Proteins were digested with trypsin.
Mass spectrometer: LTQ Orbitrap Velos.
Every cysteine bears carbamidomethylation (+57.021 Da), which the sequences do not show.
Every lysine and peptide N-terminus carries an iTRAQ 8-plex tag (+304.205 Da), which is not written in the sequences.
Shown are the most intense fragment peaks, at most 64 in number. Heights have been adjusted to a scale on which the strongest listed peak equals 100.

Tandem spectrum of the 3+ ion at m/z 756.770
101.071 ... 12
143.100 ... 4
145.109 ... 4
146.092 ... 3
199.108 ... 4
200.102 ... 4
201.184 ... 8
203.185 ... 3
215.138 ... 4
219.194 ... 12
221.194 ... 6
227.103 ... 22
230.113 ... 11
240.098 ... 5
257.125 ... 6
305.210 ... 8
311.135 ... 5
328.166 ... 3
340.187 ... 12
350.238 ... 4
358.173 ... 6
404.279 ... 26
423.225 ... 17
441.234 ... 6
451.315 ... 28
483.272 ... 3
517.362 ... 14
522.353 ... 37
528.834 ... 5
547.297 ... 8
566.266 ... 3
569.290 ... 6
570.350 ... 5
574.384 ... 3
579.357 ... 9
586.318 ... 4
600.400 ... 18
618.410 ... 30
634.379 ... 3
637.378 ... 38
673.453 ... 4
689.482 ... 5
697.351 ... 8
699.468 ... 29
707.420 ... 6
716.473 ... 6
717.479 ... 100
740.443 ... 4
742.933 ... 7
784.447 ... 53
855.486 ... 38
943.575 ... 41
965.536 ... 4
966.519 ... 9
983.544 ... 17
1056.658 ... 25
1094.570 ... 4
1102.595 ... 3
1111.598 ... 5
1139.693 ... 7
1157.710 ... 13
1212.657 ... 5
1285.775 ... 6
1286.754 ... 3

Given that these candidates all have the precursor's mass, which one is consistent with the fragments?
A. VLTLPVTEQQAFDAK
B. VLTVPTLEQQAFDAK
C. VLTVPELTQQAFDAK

Candidate C: VLTVPELTQQAFDAK.

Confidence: confident, 99%
Interpreted peaks: b4 (717.479), y4 (784.447), b6 (943.575), y3 (637.378), y5 (855.486), y2 (522.353), b3 (618.410), b4-H2O (699.468), y1 (451.315), b1 (404.279), b7 (1056.658), internal PE (227.103), b3-H2O (600.400), y6 (983.544), b2 (517.362), b8 (1157.710), internal PEL (340.187), imm. Q (101.071), internal TQ (230.113), y6-NH3 (966.519), y7-H2O(2+) (547.297), internal PELTQQ (697.351), intact tag (305.210), b8-H2O (1139.693), internal TQQ (358.173), internal PELT (441.234), internal QQ (257.125), internal PELTQ (569.290), b9 (1285.775), y7 (1111.598), y8 (1212.657), a4 (689.482), internal PE-CO (199.108), internal QA (200.102), y7-NH3 (1094.570), internal LT (215.138), y6-H2O (965.536), y6-H2O(2+) (483.272)